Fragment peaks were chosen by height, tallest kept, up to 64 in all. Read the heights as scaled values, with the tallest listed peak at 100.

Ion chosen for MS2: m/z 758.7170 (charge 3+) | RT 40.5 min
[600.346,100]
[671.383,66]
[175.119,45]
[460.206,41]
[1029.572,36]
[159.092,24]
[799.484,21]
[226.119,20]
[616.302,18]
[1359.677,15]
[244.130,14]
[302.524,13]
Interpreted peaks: 159.092 immonium W | 175.119 y1 | 244.130 int DK | 460.206 b4 | 600.346 y5 | 616.302 b6 | 671.383 y6 | 799.484 y7 | 1029.572 y9 | 1359.677 y12
Ranked matches:
1. TDKDGVWIDSQTEKAPNLTR	0.90
PTMs: none
Calculated monoisotopic mass: 2273.1288 Da
Mass error: +0.2 ppm
Bonds covered: 8 of 19
Neutral mass: 2273.129 Da
Stretches of unproven order: T1-D4, G5-V6, W7-I8, D9-Q11, T12-E13, P16-T19

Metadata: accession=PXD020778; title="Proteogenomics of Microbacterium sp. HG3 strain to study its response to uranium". Taxon: Microbacterium sp. Experimental condition: strain: HG3. The proteins were cleaved with trypsin. Acquisition was done on Q Exactive HF.